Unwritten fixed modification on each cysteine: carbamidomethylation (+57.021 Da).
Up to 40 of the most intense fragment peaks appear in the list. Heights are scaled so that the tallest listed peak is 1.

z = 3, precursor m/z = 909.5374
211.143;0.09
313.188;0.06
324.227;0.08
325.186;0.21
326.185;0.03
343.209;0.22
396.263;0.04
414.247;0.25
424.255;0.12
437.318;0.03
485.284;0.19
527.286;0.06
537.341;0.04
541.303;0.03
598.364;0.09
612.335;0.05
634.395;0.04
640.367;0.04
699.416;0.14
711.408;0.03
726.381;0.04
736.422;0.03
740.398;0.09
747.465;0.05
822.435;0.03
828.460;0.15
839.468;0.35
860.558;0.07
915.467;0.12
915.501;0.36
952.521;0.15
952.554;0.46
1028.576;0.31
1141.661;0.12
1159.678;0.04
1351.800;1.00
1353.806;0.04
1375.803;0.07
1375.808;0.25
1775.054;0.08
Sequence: LAQIDAQVIPLNVPLLISETLAAPAR - very high, 99%
PTMs: none; Backbone bonds with an ion: 16 of 25; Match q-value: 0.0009; Protein match: Autotransporter domain-containing esterase (YA0595_09420, A0AAW4DY07); Taxon: Pseudomonas syringae; Neutral mass: 2725.590 Da
Fragment assignments:
211.143;0.09 = int. IP
313.188;0.06 = b3
324.227;0.08 = int. IPL
325.186;0.21 = int. PLN
326.185;0.03 = y3-NH3
343.209;0.22 = y3
396.263;0.04 = n/a
414.247;0.25 = y4
424.255;0.12 = int. PLNV
437.318;0.03 = n/a
485.284;0.19 = y5
527.286;0.06 = n/a
537.341;0.04 = n/a
541.303;0.03 = b5
598.364;0.09 = y6
612.335;0.05 = b6
634.395;0.04 = int. PLNVPL
640.367;0.04 = n/a
699.416;0.14 = y7
711.408;0.03 = n/a
726.381;0.04 = n/a
736.422;0.03 = n/a
740.398;0.09 = b7
747.465;0.05 = n/a
822.435;0.03 = b8-NH3
828.460;0.15 = y8
839.468;0.35 = b8
860.558;0.07 = n/a
915.467;0.12 = n/a
915.501;0.36 = y9
952.521;0.15 = n/a
952.554;0.46 = b9
1028.576;0.31 = y10
1141.661;0.12 = y11
1159.678;0.04 = n/a
1351.800;1.00 = y13
1353.806;0.04 = n/a
1375.803;0.07 = b13
1375.808;0.25 = n/a
1775.054;0.08 = y17

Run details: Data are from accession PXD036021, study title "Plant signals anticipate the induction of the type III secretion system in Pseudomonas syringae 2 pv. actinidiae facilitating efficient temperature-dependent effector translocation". Sample from Pseudomonas syringae. Protease for the digest: trypsin. MS used: TripleTOF 5600.